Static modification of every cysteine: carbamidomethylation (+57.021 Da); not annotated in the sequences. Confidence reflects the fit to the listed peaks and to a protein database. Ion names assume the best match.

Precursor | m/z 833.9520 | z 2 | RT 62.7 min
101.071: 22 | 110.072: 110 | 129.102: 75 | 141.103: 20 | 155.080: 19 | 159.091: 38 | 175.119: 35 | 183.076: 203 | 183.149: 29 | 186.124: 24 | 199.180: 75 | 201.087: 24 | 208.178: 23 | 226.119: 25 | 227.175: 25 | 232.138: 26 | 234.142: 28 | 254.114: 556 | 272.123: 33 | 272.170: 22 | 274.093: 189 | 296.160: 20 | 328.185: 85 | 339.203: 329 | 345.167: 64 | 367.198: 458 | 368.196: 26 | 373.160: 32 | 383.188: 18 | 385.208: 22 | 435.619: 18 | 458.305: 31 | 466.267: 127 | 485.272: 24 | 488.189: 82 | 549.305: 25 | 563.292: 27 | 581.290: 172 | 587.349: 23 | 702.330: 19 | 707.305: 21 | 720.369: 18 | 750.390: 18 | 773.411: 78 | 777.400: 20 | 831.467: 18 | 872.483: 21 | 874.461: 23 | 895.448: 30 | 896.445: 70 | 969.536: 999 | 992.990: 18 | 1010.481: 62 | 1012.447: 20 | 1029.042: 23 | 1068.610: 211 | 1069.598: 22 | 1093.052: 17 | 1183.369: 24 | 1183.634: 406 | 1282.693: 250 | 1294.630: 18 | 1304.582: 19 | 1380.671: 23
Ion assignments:
y1: 175.119
b2-H2O: 183.076
internal-LL-CO: 199.180
b2: 201.087
internal-LL: 227.175
y2: 232.138
b3-H2O: 254.114
b3: 272.123
internal-IVD: 328.185
b4-H2O: 367.198
b4: 385.208
y4: 458.305
b5-H2O: 466.267
y9++: 485.272
b6-H2O: 581.290
y5: 587.349
y7: 773.411
b8-H2O: 777.400
y8: 872.483
y9: 969.536
y10: 1068.610
y11: 1183.634
y12: 1282.693
Best match: (+42.01)-TGAIVDVPVGEELLGR (0.55)
Observed mass: 1665.889 Da

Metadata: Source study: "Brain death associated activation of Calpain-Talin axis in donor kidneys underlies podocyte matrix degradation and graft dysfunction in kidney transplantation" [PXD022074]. The analysed material came from Homo sapiens. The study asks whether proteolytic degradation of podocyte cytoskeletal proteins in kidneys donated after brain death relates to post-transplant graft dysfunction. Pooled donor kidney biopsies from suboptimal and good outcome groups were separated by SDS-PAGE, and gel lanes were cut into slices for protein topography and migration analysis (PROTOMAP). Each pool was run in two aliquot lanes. The sample: run type: fraction series; material: kidney cortex biopsy, pooled; fraction: gel slice 13. The proteins had been digested by trypsin. Tandem mass spectra were obtained on Q Exactive HF.